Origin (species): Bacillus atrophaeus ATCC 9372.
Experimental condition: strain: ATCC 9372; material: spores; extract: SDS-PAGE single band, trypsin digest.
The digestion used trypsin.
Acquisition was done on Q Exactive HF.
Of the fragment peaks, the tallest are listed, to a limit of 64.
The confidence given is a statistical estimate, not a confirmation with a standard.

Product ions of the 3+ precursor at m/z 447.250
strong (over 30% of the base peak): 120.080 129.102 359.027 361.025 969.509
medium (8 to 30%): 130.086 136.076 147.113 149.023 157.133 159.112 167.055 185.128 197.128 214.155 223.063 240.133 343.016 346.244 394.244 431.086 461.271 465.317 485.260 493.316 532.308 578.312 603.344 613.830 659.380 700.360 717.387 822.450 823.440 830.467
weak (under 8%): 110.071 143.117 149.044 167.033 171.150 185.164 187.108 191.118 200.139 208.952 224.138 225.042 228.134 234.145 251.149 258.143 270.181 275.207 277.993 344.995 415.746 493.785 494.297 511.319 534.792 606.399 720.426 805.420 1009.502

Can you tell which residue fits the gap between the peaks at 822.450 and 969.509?
The gap equals 147.059 and corresponds to phenylalanine (F), which has a residue mass of 147.068.

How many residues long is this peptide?
Length: 11 residues.

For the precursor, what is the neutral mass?
Subtract 1.00728 from the m/z and multiply the result by 3: 1338.728 Da.

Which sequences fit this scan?
IASVFYNRLEK - 0.99

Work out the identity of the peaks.
120.080 [imm. F], 129.102 [y1-H2O+], 130.086 [y1-NH3+], 136.076 [imm. Y], 147.113 [y1+], 157.133 [a2+], 185.128 [b2+], 258.143 [y2-H2O+], 485.260 [y7++], 534.792 [y8++], 578.312 [y9++], 613.830 [y10++], 659.380 [y5+], 805.420 [y6-NH3+], 822.450 [y6+], 969.509 [y7+]
Apparently also in the isolation window: QLLGVINAADAKK, charge 3, m/z 447.60; its peaks: 275.207 [y2+], 346.244 [y3+], 461.271 [y4+], 511.319 [b5+], 532.308 [y5+], 603.344 [y6+], 717.387 [y7+], 830.467 [y8+]